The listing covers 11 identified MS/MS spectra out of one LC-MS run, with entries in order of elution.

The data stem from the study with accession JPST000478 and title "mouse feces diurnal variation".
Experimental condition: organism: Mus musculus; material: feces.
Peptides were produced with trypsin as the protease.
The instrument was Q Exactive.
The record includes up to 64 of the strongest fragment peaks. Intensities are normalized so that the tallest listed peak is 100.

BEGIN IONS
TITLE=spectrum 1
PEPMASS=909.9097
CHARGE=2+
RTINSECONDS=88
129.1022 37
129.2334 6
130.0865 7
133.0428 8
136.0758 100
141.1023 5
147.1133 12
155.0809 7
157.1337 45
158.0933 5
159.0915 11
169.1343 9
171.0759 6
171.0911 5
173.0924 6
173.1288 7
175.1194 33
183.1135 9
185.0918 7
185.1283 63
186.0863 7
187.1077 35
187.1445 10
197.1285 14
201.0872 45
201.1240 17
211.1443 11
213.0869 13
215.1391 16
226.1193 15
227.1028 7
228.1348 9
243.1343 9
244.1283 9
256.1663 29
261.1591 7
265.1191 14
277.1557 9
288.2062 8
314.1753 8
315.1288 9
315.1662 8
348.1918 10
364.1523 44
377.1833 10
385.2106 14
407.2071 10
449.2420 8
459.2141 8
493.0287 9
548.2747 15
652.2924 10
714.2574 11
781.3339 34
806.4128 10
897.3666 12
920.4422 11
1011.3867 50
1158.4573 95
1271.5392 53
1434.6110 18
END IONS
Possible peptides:
1) ALAEYLFDDENMMTR (high, 99%)
Modifications: none
Chemical formula: C78H119N19O27S2
Cleavages seen: 10 of 14
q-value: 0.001
Neutral mass: 1817.805 Da
Order taken from the database: A1-L2, N11-M12, M13-T14
Assignments:
175.1194	y1
407.2071	y3
652.2924	y5
781.3339	y6
1011.3867	y8
1158.4573	y9
1271.5392	y10
1434.6110	y11
185.1283	b2
256.1663	b3
385.2106	b4
548.2747	b5
158.0933	y1-NH3
157.1337	a2
173.0924	internal AE-CO
201.0872	internal AE
261.1591	internal LF
277.1557	internal YL
364.1523	internal AEY
136.0758	immonium Y

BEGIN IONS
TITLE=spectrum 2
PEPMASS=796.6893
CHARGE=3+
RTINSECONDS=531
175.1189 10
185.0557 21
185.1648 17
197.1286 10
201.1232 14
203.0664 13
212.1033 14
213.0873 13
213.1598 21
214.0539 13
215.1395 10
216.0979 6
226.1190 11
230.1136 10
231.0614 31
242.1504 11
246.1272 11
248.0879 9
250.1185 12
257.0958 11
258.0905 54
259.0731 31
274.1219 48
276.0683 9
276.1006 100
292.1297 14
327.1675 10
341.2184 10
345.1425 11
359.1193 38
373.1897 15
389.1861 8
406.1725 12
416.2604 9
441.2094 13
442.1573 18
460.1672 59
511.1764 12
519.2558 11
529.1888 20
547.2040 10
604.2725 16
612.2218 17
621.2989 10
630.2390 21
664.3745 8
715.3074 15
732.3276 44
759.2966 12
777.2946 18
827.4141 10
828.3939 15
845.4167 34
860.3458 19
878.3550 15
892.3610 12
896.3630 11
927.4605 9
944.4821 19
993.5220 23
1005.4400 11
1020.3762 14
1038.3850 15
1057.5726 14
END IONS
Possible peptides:
1) DDQTSTFTC(cam)PAGTNYQIVLC(cam)P (fairly high, 90%)
Modifications: carbamidomethylation on C9 and carbamidomethylation on C20
Chemical formula: C101H154N26O37S2
Cleavages seen: 7 of 20
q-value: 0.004
Neutral mass: 2387.046 Da
Order taken from the database: T6-T8, C9-V18, C20-P21
Assignments:
276.1006	y2
389.1861	y3
231.0614	b2
359.1193	b3
460.1672	b4
547.2040	b5
896.3630	b8
258.0905	y2-H2O
442.1573	b4-H2O
529.1888	b5-H2O
630.2390	b6-H2O
878.3550	b8-H2O
1038.3850	b9-H2O
203.0664	a2
212.1033	internal AGT-H2O
226.1190	internal PAG
230.1136	internal AGT
327.1675	internal PAGT
341.2184	internal QIV
345.1425	internal DQT
373.1897	internal VLC(cam)
406.1725	internal NYQ
441.2094	internal PAGTN
519.2558	internal NYQI
604.2725	internal PAGTNY

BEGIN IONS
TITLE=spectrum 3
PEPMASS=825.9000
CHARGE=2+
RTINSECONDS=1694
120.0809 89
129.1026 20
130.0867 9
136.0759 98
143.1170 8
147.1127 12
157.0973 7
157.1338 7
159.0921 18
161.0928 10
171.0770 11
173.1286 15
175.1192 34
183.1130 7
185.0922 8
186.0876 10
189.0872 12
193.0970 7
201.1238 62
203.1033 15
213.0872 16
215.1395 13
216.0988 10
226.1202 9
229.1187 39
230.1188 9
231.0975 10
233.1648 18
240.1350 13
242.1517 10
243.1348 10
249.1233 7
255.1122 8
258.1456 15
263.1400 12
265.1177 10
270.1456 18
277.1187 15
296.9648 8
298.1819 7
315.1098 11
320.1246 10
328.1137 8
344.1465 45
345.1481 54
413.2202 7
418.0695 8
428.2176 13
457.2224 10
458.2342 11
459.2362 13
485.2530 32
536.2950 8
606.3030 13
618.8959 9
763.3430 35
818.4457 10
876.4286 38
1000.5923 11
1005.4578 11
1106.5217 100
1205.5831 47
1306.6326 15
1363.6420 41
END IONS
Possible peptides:
1) STVGTVTEIYDYFR (fairly high, 90%)
Modifications: none
Chemical formula: C75H111N17O25
Cleavages seen: 10 of 13
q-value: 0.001
Neutral mass: 1649.785 Da
Order taken from the database: S1-T2, Y10-D11, Y12-F13
Assignments:
175.1192	y1
485.2530	y3
763.3430	y5
876.4286	y6
1005.4578	y7
1106.5217	y8
1205.5831	y9
1306.6326	y10
1363.6420	y11
189.0872	b2
171.0770	b2-H2O
270.1456	b3-H2O
428.2176	b5-H2O
161.0928	a2
129.1026	internal VG-CO
157.0973	internal VG
173.1286	internal TV-CO
183.1130	internal TV-H2O
201.1238	internal TV
203.1033	internal TE-CO
213.0872	internal TE-H2O
215.1395	internal EI-CO
231.0975	internal TE
240.1350	internal TVG-H2O
243.1348	internal EI
258.1456	internal TVG
120.0809	immonium F
136.0759	immonium Y

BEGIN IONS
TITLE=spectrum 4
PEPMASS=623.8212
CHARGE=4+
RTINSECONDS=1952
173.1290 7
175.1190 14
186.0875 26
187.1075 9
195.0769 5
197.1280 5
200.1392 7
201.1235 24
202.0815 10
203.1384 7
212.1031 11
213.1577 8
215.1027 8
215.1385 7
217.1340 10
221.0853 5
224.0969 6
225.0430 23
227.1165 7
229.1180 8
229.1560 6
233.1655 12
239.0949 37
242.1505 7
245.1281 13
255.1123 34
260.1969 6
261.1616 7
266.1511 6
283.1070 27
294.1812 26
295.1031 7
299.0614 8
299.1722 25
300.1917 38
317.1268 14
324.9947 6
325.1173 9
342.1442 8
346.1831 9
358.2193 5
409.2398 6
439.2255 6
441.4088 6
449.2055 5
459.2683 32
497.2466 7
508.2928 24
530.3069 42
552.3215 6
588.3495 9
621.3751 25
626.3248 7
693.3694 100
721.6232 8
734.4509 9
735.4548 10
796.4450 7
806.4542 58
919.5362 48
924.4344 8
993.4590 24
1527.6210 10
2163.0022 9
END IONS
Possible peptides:
1) NAMFVPHYNLNANSIIYALNGR (fairly high, 90%)
Modifications: none
Chemical formula: C112H170N32O31S
Cleavages seen: 9 of 21
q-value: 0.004
Neutral mass: 2491.256 Da
Order taken from the database: N1-A2, F4-S14, N20-G21
Assignments:
175.1190	y1
346.1831	y3
459.2683	y4
530.3069	y5
693.3694	y6
806.4542	y7
919.5362	y8
186.0875	b2
317.1268	b3
299.1722	internal LNA

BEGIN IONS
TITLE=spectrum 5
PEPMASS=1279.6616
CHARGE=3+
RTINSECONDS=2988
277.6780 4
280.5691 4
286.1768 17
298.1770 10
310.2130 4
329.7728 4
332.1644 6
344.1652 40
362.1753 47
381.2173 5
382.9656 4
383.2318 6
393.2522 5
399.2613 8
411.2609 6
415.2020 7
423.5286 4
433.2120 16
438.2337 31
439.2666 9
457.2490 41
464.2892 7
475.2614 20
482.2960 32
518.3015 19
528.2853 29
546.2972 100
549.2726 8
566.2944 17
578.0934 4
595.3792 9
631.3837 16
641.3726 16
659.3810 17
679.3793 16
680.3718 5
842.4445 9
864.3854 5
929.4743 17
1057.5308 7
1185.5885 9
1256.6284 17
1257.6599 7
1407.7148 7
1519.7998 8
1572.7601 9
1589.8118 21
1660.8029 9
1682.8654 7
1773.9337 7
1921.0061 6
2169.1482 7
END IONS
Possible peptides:
1) M(ox)ITLAIPVNKPGRFESFFLSSTQAQQSYLQGFSK (fairly high, 90%)
Modifications: oxidation on M1
Chemical formula: C175H270N44O51S
Cleavages seen: 14 of 33
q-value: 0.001
Neutral mass: 3835.963 Da
Order taken from the database: M1-T3, P7-S20, S21-Q23, F32-K34
Assignments:
381.2173	y3
438.2337	y4
566.2944	y5
679.3793	y6
842.4445	y7
929.4743	y8
1057.5308	y9
1185.5885	y10
1256.6284	y11
1572.7601	y14
1589.8118	y28²⁺
362.1753	b3
475.2614	b4
546.2972	b5
659.3810	b6
549.2726	y5-NH3
298.1770	b3-CH4SO
344.1652	b3-H2O
411.2609	b4-CH4SO
457.2490	b4-H2O
482.2960	b5-CH4SO
528.2853	b5-H2O
595.3792	b6-CH4SO
641.3726	b6-H2O
518.3015	a5
631.3837	a6
286.1768	internal TLA
310.2130	internal IPV
399.2613	internal ITLA
439.2666	internal PVNK

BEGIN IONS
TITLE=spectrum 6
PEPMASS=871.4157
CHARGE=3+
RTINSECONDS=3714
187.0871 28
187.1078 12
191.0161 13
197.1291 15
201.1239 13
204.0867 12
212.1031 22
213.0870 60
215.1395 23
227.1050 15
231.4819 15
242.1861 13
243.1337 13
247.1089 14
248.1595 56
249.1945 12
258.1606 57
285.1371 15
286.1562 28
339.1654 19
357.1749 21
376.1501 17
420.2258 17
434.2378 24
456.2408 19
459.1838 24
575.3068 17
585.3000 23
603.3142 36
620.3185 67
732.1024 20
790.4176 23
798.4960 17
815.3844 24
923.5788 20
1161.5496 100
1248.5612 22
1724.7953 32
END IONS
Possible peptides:
1) VWPGTTVFPDYTSPNC(cam)AVWWTK (fairly high, 90%)
Modifications: carbamidomethylation on C16
Chemical formula: C124H170N28O33S
Cleavages seen: 8 of 21
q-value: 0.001
Neutral mass: 2611.225 Da
Order taken from the database: V1-W2, P3-F8, P9-T12, P14-C16, A17-V18, T21-K22
Assignments:
248.1595	y2
434.2378	y3
620.3185	y4
790.4176	y6
1161.5496	y9
1248.5612	y10
1724.7953	y14
286.1562	b2
258.1606	a2
201.1239	internal TV
212.1031	internal PN
213.0870	internal PD
357.1749	internal PGTT
376.1501	internal PDY
456.2408	internal PGTTV
603.3142	internal PGTTVF

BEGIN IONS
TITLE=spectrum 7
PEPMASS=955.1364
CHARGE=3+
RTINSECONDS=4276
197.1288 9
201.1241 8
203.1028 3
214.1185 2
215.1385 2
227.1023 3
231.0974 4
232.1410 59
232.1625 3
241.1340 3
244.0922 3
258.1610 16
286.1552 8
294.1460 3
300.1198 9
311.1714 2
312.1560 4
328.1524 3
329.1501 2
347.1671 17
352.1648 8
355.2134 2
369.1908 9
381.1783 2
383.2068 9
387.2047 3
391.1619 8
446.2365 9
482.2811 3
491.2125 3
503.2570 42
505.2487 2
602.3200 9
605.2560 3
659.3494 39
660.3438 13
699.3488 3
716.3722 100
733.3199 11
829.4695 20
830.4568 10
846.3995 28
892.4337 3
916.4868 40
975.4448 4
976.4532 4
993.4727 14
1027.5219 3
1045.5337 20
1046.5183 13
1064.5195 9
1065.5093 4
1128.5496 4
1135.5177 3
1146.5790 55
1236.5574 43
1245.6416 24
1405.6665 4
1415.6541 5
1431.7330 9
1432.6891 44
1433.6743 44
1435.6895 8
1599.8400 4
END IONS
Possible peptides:
1) TPEYNQIFAGDPVWVTESLGGVGVDGR (high, 99%)
Modifications: none
Chemical formula: C128H191N33O42
Cleavages seen: 20 of 26
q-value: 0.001
Neutral mass: 2862.387 Da
Order taken from the database: T1-E3, G10-D11, P12-V13, S18-L19, G26-R27
Assignments:
232.1410	y2
347.1671	y3
446.2365	y4
503.2570	y5
602.3200	y6
659.3494	y7
716.3722	y8
916.4868	y10
1045.5337	y11
1146.5790	y12
1245.6416	y13
1431.7330	y14
328.1524	b3
491.2125	b4
605.2560	b5
733.3199	b6
846.3995	b7
993.4727	b8
1064.5195	b9
1236.5574	b11
1432.6891	b13
699.3488	y8-NH3
1027.5219	y11-H2O
1128.5496	y12-H2O
975.4448	b8-H2O
976.4532	b8-NH3
1415.6541	b13-NH3
197.1288	internal PV
201.1241	internal VT
203.1028	internal TE-CO
214.1185	internal GGV
227.1023	internal PE
231.0974	internal TE
244.0922	internal AGD
258.1610	internal VW-CO
286.1552	internal VW
312.1560	internal DPV
369.1908	internal WVT-H2O
383.2068	internal PVW
387.2047	internal WVT
391.1619	internal FAGD
482.2811	internal PVWV

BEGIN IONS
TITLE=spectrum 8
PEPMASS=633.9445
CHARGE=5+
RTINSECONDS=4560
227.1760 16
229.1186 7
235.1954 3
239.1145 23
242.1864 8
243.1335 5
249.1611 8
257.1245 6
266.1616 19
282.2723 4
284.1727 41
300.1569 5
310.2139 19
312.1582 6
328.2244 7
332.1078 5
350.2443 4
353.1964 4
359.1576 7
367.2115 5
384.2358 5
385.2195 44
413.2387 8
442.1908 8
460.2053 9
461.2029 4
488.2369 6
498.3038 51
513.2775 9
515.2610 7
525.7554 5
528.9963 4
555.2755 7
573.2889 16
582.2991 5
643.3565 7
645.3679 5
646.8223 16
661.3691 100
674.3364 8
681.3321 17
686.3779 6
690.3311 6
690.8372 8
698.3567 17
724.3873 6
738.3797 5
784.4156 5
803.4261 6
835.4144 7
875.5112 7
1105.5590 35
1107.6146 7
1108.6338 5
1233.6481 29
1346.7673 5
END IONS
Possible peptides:
1) RGLGEAGGHSQIESILITIKDDTIYLTHK (high, 99%)
Modifications: none
Chemical formula: C139H229N39O45
Cleavages seen: 17 of 28
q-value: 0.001
Neutral mass: 3164.686 Da
Order taken from the database: R1-G4, A6-G8, S10-Q11, T18-I19, T23-I24, H28-K29
Assignments:
284.1727	y2
385.2195	y3
498.3038	y4
661.3691	y5
875.5112	y7
1105.5590	y9
1233.6481	y10
724.3873	y12²⁺
384.2358	b4
513.2775	b5
698.3567	b8
835.4144	b9
525.7554	b11²⁺
582.2991	b12²⁺
646.8223	b13²⁺
690.3311	b14²⁺
803.4261	b16²⁺
266.1616	y2-H2O
643.3565	y5-H2O
367.2115	b4-NH3
681.3321	b8-NH3
573.2889	b12-H2O²⁺
738.3797	b15-NH3²⁺
227.1760	internal IL
239.1145	internal TH
242.1864	internal IK
243.1335	internal IE
300.1569	internal LGE
310.2139	internal LIT-H2O
328.2244	internal LIT
332.1078	internal DDT
359.1576	internal KDD
460.2053	internal KDDT
515.2610	internal YLTH
690.8372	b14²⁺ isotope

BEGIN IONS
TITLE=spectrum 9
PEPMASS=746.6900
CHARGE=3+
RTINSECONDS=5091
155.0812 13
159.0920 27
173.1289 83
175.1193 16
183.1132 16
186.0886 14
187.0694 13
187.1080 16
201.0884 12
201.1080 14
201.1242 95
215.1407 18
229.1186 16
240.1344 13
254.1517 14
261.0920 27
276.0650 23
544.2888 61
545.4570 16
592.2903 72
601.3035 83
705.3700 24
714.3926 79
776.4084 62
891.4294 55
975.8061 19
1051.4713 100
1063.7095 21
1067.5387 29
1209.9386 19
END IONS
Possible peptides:
1) TVMEALNTDLVC(cam)DAINTAMR (fairly high, 90%)
Modifications: carbamidomethylation on C12
Chemical formula: C91H156N26O33S3
Cleavages seen: 7 of 19
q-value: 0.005
Neutral mass: 2237.048 Da
Order taken from the database: T1-V2, M3-V11, N16-M19
Assignments:
175.1193	y1
592.2903	y5
705.3700	y6
776.4084	y7
891.4294	y8
1051.4713	y9
201.1242	b2
183.1132	b2-H2O
173.1289	a2
201.0884	internal EA
229.1186	internal DL
261.0920	internal ME
276.0650	internal C(cam)D

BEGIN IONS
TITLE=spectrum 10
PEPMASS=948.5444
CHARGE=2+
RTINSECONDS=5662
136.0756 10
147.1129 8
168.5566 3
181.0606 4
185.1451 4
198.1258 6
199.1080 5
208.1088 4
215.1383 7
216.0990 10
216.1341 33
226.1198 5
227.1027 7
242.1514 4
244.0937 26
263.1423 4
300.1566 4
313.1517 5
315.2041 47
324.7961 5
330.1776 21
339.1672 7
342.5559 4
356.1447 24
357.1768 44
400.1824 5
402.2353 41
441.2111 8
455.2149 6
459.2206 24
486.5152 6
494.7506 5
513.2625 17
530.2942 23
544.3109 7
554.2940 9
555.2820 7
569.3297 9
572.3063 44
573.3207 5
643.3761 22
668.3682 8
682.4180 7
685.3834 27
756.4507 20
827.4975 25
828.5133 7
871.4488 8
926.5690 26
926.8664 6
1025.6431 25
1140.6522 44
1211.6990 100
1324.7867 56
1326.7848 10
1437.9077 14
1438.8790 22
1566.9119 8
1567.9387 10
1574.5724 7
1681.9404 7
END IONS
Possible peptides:
1) SKNELIADVVALLQSPAK (high, 99%)
Modifications: none
Chemical formula: C84H146N22O27
Cleavages seen: 14 of 17
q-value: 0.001
Neutral mass: 1895.074 Da
Order taken from the database: S1-K2, A11-L12, P16-A17
Assignments:
147.1129	y1
315.2041	y3
402.2353	y4
530.2942	y5
643.3761	y6
827.4975	y8
926.5690	y9
1025.6431	y10
1140.6522	y11
1211.6990	y12
1324.7867	y13
1566.9119	y15
216.1341	b2
330.1776	b3
459.2206	b4
572.3063	b5
685.3834	b6
871.4488	b8
513.2625	y5-NH3
198.1258	b2-H2O
199.1080	b2-NH3
313.1517	b3-NH3
441.2111	b4-H2O
554.2940	b5-H2O
555.2820	b5-NH3
668.3682	b6-NH3
544.3109	a5
216.0990	internal QS
242.1514	internal LQ
244.0937	internal NE
300.1566	internal IAD
339.1672	internal NEL-H2O
357.1768	internal NEL

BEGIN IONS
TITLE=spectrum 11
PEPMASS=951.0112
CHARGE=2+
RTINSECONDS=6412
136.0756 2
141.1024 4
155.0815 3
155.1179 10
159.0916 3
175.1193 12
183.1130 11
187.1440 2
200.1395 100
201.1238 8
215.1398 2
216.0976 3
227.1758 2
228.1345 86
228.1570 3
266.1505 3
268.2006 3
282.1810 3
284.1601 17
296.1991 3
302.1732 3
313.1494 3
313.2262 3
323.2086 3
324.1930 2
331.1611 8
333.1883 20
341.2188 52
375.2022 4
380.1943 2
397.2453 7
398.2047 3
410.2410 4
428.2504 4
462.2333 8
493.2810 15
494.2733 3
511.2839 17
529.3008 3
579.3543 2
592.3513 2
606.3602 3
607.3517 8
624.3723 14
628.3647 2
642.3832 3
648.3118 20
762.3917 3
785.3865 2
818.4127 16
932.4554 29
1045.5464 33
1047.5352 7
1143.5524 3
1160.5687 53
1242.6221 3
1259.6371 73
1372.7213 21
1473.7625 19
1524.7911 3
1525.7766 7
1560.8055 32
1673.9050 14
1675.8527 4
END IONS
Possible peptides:
1) NILSTIVDINGIWEGTR (high, 99%)
Modifications: none
Chemical formula: C84H137N23O27
Cleavages seen: 13 of 16
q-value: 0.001
Neutral mass: 1900.008 Da
Order taken from the database: N1-I2, G11-I12, G15-T16
Assignments:
175.1193	y1
333.1883	y3
462.2333	y4
648.3118	y5
818.4127	y7
932.4554	y8
1045.5464	y9
1160.5687	y10
1259.6371	y11
1372.7213	y12
1473.7625	y13
1560.8055	y14
1673.9050	y15
228.1345	b2
341.2188	b3
428.2504	b4
529.3008	b5
642.3832	b6
1143.5524	y10-NH3
1242.6221	y11-NH3
323.2086	b3-H2O
324.1930	b3-NH3
410.2410	b4-H2O
511.2839	b5-H2O
624.3723	b6-H2O
200.1395	a2
313.2262	a3
183.1130	internal LS-H2O
187.1440	internal TI-CO
201.1238	internal LS
215.1398	internal TI
227.1758	internal IL
284.1601	internal LST-H2O
302.1732	internal LST
159.0916	immonium W